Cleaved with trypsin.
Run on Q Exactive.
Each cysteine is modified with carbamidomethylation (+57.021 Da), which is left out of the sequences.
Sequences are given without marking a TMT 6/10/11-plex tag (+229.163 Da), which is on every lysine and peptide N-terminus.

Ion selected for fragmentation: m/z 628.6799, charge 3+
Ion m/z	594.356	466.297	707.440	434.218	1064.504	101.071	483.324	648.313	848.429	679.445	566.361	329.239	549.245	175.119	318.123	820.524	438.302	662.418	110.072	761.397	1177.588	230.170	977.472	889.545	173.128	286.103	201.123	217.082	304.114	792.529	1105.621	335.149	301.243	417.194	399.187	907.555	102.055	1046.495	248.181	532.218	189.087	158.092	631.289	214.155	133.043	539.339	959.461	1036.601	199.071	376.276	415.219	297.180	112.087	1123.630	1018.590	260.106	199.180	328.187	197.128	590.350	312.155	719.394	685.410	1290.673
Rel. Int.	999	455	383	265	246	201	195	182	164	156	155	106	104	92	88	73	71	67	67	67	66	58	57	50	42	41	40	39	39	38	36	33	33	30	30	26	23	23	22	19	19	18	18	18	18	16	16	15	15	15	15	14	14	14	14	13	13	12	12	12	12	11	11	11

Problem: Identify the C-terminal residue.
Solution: The residue is arginine (R).

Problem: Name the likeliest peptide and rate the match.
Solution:
1. VHQLISESIVDVCR: 99%

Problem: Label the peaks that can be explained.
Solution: b3+ 594.356, b2+ 466.297, b4+ 707.440, y3+ 434.218, y9+ 1064.504, imm. Q 101.071, y5+ 648.313, y7+ 848.429, a4+ 679.445, a3+ 566.361, b1+ 329.239, y4+ 549.245, y1+ 175.119, y2-NH3+ 318.123, b5+ 820.524, a2+ 438.302, imm. H 110.072, y6+ 761.397, y10+ 1177.588, intact tag 230.170, y8+ 977.472, b6-H2O+ 889.545, internal-IS-CO 173.128, internal-SES-H2O 286.103, internal-IS 201.123, internal-SE 217.082, internal-SES 304.114, a5+ 792.529, b8-H2O+ 1105.621, y2+ 335.149, a1+ 301.243, y3-NH3+ 417.194, b6+ 907.555, imm. E 102.055, y9-H2O+ 1046.495, y4-NH3+ 532.218, internal-SE-CO 189.087, y1-NH3+ 158.092, y5-NH3+ 631.289, imm. C(cam) 133.043, y8-H2O+ 959.461, b7+ 1036.601, internal-SE-H2O 199.071, internal-SIVD 415.219, imm. R-NH3 112.087, b8+ 1123.630, b7-H2O+ 1018.590, internal-VC 260.106, internal-IVD 328.187, y11+ 1290.673

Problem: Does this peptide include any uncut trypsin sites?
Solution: None were missed.

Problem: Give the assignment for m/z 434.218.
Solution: What appears at m/z 434.218 is y3+, namely the last 3 residues (VCR), charge 1+.

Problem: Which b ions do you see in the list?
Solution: b1, b2, b3, b4, b5, b6, b7 and b8.